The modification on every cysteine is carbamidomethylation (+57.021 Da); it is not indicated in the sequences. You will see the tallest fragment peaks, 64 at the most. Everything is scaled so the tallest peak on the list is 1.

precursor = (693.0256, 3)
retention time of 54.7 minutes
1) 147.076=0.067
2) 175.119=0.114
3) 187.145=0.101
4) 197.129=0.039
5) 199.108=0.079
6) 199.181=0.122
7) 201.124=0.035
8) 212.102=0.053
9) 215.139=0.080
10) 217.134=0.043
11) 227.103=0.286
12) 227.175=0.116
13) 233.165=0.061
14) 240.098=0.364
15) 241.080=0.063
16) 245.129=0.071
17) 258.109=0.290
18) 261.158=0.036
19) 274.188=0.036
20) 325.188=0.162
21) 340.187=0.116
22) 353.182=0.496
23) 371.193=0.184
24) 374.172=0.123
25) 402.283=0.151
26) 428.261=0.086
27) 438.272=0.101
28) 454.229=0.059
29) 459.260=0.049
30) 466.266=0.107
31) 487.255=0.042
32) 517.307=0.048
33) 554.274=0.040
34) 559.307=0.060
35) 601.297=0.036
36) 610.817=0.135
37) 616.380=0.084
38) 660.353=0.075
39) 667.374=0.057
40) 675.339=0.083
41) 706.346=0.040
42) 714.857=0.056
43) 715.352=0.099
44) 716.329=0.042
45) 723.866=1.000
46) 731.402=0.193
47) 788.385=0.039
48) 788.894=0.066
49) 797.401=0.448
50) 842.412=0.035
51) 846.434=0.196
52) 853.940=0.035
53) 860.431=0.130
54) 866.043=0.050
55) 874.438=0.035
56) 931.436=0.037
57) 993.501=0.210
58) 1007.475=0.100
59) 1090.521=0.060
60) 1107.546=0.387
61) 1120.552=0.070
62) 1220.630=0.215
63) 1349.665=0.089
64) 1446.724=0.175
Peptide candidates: {"EQLIFPEINFDDVDKVR": 0.99}
Calculated mass: 2076.0528 Da
Precursor error: +1.1 ppm
Matched intensity: 82%
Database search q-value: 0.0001
Precursor neutral mass: 2076.055 Da
Order not shown by the fragments: E1-Q2
Matched peaks:
723.866 → y12++
353.182 → b3-H2O+
797.401 → y13++
1107.546 → y9+
240.098 → b2-H2O+
258.109 → b2+
227.103 → internal PE
1220.630 → y10+
993.501 → y8+
846.434 → y7+
731.402 → y6+
371.193 → b3+
1446.724 → y12+
402.283 → y3+
610.817 → y10++
374.172 → internal FPE
199.181 → internal LI-CO
340.187 → internal PEI
227.175 → internal LI
175.119 → y1+
466.266 → b4-H2O+
715.352 → y12-NH3++
1349.665 → y11+
616.380 → y5+
675.339 → y11++
199.108 → internal PE-CO
245.129 → internal FP
788.894 → y13-NH3++
241.080 → b2-NH3+
233.165 → internal IF-CO
1090.521 → y9-NH3+
454.229 → internal PEIN
714.857 → y12-H2O++
517.307 → y4+
217.134 → internal FP-CO
487.255 → internal IFPE
716.329 → internal PEINFD
554.274 → y9++
601.297 → internal PEINF
261.158 → internal IF
274.188 → y2+
853.940 → y14++

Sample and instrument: The digesting enzyme was trypsin.